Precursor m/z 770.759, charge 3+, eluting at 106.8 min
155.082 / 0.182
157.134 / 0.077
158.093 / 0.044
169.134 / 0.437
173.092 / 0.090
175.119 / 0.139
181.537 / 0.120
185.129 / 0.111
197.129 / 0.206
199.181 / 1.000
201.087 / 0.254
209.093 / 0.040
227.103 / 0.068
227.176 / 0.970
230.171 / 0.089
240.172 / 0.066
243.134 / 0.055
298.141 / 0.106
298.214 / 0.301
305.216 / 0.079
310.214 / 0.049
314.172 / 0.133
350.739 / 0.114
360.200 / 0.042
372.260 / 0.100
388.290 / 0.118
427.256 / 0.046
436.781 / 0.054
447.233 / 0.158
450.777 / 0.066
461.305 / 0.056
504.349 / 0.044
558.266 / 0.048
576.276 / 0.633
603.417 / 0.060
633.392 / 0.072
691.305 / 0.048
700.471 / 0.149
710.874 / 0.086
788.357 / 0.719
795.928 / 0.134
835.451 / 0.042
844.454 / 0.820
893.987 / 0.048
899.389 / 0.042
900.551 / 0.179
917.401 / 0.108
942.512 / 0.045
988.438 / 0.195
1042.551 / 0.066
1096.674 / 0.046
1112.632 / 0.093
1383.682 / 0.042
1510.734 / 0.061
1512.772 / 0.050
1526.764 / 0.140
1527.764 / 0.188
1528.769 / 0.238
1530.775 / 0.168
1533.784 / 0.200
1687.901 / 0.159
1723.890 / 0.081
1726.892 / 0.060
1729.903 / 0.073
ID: LLAEPVPGIK(tmtpro)AEPDESNAR
ID confidence: 99%
Modified residues: a TMTpro tag on K10; Calculated monoisotopic mass: 2309.2552 Da; Protein's organism: Mus musculus; Precursor neutral mass: 2309.255 Da; Order not fixed by the main ion series: G8-I9, N17-A18
Annotated peaks:
* 155.082 = internal PG
* 157.134 = internal LA-CO
* 158.093 = y1-NH3
* 169.134 = internal PV-CO
* 173.092 = internal AE-CO
* 175.119 = y1
* 185.129 = internal LA
* 197.129 = internal PV
* 199.181 = a2
* 201.087 = internal AE
* 209.093 = internal EP-H2O
* 227.103 = internal EP
* 227.176 = b2
* 298.141 = internal AEP
* 298.214 = b3
* 305.216 = intact tag
* 314.172 = internal LAE
* 360.200 = y3
* 427.256 = b4
* 447.233 = y4
* 504.349 = internal K(tmtpro)A
* 558.266 = y5-H2O
* 576.276 = y5
* 603.417 = internal GIK(tmtpro)
* 633.392 = internal K(tmtpro)AE
* 691.305 = y6
* 700.471 = internal PGIK(tmtpro)
* 710.874 = y10 2+
* 788.357 = y7
* 795.928 = y12 2+
* 835.451 = y13-H2O 2+
* 844.454 = y13 2+
* 893.987 = y14 2+
* 899.389 = y8-H2O
* 900.551 = internal PGIK(tmtpro)AE
* 917.401 = y8
* 942.512 = y15 2+
* 988.438 = y9
* 1042.551 = y17 2+
* 1687.901 = y13

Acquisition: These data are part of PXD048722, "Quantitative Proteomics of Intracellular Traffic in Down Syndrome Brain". Sample from Mus musculus. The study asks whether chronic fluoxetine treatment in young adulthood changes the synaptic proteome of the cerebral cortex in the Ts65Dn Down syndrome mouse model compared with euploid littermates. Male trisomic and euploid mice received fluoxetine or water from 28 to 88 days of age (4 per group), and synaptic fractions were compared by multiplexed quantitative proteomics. Sample conditions: strain: Ts65Dn x B6C3F1 offspring; material: cerebral cortex synaptic fraction; extract: Triton-insoluble synaptic fraction. Proteins were proteolysed with trypsin. Instrument for these spectra: Orbitrap Fusion.